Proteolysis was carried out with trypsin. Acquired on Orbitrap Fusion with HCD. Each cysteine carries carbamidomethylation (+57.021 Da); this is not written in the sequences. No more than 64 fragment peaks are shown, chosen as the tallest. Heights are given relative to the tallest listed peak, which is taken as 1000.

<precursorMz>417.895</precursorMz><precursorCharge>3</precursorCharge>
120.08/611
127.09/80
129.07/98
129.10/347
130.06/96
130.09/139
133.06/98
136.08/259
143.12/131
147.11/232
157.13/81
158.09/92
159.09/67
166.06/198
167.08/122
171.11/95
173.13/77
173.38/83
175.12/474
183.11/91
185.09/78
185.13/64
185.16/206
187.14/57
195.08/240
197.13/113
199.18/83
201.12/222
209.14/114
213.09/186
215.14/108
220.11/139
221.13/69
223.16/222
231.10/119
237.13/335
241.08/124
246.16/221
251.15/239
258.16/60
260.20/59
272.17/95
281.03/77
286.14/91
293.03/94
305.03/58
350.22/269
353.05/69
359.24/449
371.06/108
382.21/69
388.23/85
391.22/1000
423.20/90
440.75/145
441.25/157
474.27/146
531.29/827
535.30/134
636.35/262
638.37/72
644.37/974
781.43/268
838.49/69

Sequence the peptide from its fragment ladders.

In neutral form, the 3+ precursor at m/z 417.895 has a mass of 1250.663 Da.

From the C-terminus, the y series, with water plus one proton (19.018) as its origin:
y1 175.12: +156.10 = R
y2 246.16: +71.04 = A
y3 359.24: +113.08 = L/I
y4 474.27: +115.03 = D
y5 531.29: +57.02 = G
y6 644.37: +113.08 = L/I
y7 781.43: +137.06 = H
From the last y ion to the whole peptide (MH+): 470.24 = an unassigned stretch

So far the sequence reads (470.24 Da)HLGDLAR, with masses in place of the unread parts. Read L as L or I.

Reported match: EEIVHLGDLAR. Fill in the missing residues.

470.24 Da is EEIV, whose residues add up to 470.238.
Whole peptide: calculated 1250.662 Da, measured 1250.663.

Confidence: confident
Ion assignments: 143.12 LG-CO internal, 157.13 LA-CO internal, 158.09 y1-NH3, 171.11 LG internal, 175.12 y1, 185.13 LA internal, 209.14 VH-CO internal, 223.16 HL-CO internal, 231.10 a2, 237.13 VH internal, 241.08 b2-H2O, 246.16 y2, 251.15 HL internal, 286.14 LGD internal, 350.22 IVH internal, 359.24 y3, 382.21 y7-H2O 2+, 391.22 y7 2+, 423.20 HLGD internal, 440.75 y8 2+, 441.25 y8 2+ isotope, 474.27 y4, 531.29 y5, 644.37 y6, 781.43 y7